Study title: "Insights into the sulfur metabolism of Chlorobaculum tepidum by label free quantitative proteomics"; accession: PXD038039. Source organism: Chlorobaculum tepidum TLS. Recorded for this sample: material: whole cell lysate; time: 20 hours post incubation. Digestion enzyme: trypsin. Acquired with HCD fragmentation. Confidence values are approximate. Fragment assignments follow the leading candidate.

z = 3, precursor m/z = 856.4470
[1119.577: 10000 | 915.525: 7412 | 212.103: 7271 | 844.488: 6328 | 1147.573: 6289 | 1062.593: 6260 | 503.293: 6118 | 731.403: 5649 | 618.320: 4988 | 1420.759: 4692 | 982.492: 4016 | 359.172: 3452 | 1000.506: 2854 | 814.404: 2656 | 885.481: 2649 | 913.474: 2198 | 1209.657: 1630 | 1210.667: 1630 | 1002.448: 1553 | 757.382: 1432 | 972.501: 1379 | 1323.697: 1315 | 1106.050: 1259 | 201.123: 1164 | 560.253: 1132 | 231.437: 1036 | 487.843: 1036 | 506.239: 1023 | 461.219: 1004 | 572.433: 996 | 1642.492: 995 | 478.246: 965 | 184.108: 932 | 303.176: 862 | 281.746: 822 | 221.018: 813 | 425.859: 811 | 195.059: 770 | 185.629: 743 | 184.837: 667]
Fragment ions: y2 (303.176), y4 (503.293), y5 (618.320), y6 (731.403), y7 (844.488), y8 (915.525), y9 (1062.593), y10 (1209.657), y11 (1323.697), y12 (1420.759), b2 (201.123), b7 (757.382), b8 (814.404), b9 (913.474), b10 (1000.506), b11 (1147.573), b10-H2O (982.492), a9 (885.481), a11 (1119.577), internal PN-CO (184.108), internal PN (212.103), internal FPN (359.172), internal FPNF (506.239), y10 13C (1210.667)
Rank 1: LSDRDVAGVSFPNFFALIDSLRQ (firm)
PTMs: none; Elemental formula: C116H179N31O35; Calculated monoisotopic mass: 2566.3180 Da; Mass error: +0.5 ppm; Explained intensity: 85%; Backbone bonds with an ion: 15 of 22; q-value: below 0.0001; From protein: 3-phosphoshikimate 1-carboxyvinyltransferase (aroA, Q8KB71); Location: 412-434; Protein's organism: Chlorobaculum tepidum; Precursor neutral mass: 2566.319 Da; Residues whose order the peaks leave open: L1-S2, D3-A7, S20-L21, R22-Q23